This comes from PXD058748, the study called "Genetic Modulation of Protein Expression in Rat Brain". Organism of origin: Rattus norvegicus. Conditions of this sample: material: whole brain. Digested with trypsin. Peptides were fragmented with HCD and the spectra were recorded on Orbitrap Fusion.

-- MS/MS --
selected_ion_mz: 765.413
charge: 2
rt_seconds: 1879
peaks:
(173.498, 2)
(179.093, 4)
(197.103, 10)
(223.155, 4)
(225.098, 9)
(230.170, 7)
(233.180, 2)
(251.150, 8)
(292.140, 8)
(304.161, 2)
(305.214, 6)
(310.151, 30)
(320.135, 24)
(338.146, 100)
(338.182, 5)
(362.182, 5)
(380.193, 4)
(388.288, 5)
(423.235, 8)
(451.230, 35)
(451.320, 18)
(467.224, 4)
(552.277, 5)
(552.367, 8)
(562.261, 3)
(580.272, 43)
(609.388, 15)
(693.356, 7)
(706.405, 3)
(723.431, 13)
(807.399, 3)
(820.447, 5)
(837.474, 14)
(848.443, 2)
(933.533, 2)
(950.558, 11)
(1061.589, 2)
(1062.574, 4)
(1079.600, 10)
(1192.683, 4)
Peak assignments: y1 = 451.320, y2 = 552.367, y3 = 609.388, y4 = 723.431, y5 = 837.474, y6 = 950.558, y7 = 1079.600, y8 = 1192.683, b3 = 338.146, b4 = 451.230, b5 = 580.272, b6 = 693.356, b7 = 807.399, y4-NH3 = 706.405, y5-NH3 = 820.447, y6-NH3 = 933.533, y7-H2O = 1061.589, y7-NH3 = 1062.574, b3-H2O = 320.135, b5-H2O = 562.261, a3 = 310.151, a4 = 423.235, a5 = 552.277, int. SH-CO = 197.103, int. HL-CO = 223.155, int. SH = 225.098, int. HL = 251.150, int. SHL = 338.182, int. HLE-H2O = 362.182, int. HLE = 380.193, int. SHLE = 467.224, cleaved tag = 305.214
Sequence: [+42.0106]-ASHLELNNGTK[+304.2071]
Confidence in the match: confident
PTMs: acetylation on the N-terminus and a TMTpro tag on K11; Theoretical neutral mass: 1528.8170 Da; Intensity explained: 93%; Backbone bonds with an ion: 8 of 10; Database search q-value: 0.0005; Precursor neutral mass: 1528.811 Da